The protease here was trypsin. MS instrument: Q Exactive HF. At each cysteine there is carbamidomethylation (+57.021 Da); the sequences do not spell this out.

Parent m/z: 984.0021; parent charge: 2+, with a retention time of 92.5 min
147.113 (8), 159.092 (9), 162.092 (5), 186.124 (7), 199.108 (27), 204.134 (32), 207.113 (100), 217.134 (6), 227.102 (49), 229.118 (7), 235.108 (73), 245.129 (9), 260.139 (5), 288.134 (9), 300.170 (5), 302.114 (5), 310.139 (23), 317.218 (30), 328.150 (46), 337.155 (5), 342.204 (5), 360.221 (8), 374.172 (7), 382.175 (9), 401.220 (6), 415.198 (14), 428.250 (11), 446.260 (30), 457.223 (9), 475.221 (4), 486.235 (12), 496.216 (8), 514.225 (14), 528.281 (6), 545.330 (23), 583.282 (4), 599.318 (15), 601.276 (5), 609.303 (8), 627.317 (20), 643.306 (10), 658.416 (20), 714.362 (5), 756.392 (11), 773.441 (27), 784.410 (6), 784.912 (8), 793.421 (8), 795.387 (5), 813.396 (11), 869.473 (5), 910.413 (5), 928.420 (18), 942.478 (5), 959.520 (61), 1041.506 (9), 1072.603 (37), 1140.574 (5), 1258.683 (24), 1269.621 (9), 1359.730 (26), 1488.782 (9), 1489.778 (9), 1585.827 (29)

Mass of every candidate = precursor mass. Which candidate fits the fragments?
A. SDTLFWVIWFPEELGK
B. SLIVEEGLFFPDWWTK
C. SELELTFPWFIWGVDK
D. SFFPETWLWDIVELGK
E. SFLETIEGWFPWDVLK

Pick D, SFFPETWLWDIVELGK. Matching b and y ions: 4 for A, 1 for B, 1 for C, 16 for D and 2 for E.

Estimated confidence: 0.99
Peaks accounted for:
147.113	y(1)+
159.092	immonium W
186.124	y(2)-H2O+
199.108	internal PE-CO
204.134	y(2)+
207.113	a(2)+
217.134	internal FP-CO
227.102	internal PE
229.118	internal DI
235.108	b(2)+
245.129	internal FP
260.139	internal TW-CO
288.134	internal TW
300.170	internal WL
302.114	internal WD
310.139	internal PET-H2O
317.218	y(3)+
328.150	internal PET
342.204	internal IVE
374.172	internal FPE
382.175	b(3)+
401.220	internal TWL
415.198	internal LWD
428.250	y(4)-H2O+
446.260	y(4)+
475.221	internal FPET
528.281	internal LWDI
545.330	y(5)+
601.276	internal WLWD
627.317	internal PETWL
658.416	y(6)+
773.441	y(7)+
784.410	y(13)-H2O++
784.912	y(13)-H2O++ M+1
793.421	y(13)++
813.396	internal PETWLW
959.520	y(8)+
1072.603	y(9)+
1258.683	y(10)+
1359.730	y(11)+
1488.782	y(12)+
1489.778	y(12)+ M+1
1585.827	y(13)+